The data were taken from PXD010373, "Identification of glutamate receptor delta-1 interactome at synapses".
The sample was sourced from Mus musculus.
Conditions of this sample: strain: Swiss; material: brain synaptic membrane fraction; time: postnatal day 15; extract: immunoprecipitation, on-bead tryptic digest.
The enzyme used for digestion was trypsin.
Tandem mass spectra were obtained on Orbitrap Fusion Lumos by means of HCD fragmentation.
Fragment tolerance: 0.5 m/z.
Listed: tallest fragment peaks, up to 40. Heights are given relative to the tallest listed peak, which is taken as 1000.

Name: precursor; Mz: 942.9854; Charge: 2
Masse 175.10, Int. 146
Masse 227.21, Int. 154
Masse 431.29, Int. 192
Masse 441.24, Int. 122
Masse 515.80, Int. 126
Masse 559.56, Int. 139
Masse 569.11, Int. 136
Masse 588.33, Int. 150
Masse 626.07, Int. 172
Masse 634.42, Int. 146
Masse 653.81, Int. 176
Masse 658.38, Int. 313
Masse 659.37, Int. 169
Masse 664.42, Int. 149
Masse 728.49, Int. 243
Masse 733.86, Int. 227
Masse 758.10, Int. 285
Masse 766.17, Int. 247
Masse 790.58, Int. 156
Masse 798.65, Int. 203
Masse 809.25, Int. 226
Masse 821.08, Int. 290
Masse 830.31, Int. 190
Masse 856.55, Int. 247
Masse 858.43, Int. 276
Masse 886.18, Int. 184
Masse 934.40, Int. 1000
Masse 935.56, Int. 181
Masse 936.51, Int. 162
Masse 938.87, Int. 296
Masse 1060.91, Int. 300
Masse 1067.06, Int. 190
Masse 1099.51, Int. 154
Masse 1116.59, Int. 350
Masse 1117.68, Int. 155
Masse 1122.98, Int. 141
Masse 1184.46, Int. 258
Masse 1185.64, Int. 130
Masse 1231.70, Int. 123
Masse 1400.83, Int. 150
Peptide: LLEEGNIEEAEVQKQR
Match probability: 99%
Modifications: none; Theoretical neutral mass: 1883.9589 Da; Mass error: -1.4 ppm; Intensity explained: 40%; Backbone bonds with an ion: 8 of 15; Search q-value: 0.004; Source protein: Oxysterol-binding protein-related protein 3 (Osbpl3, Q9DBS9); Residues: 784-799; Residues whose order the peaks leave open: G5-I7, A10-E11, K14-Q15
Ion assignments:
  175.10 y1
  227.21 b2
  431.29 y3
  559.56 y4
  658.38 y5
  659.37 y5 iso1
  821.08 y14-18^2+
  858.43 y7
  934.40 precursor-18^2+
  1099.51 y9-17
  1116.59 y9
  1117.68 y9 iso1
  1400.83 y12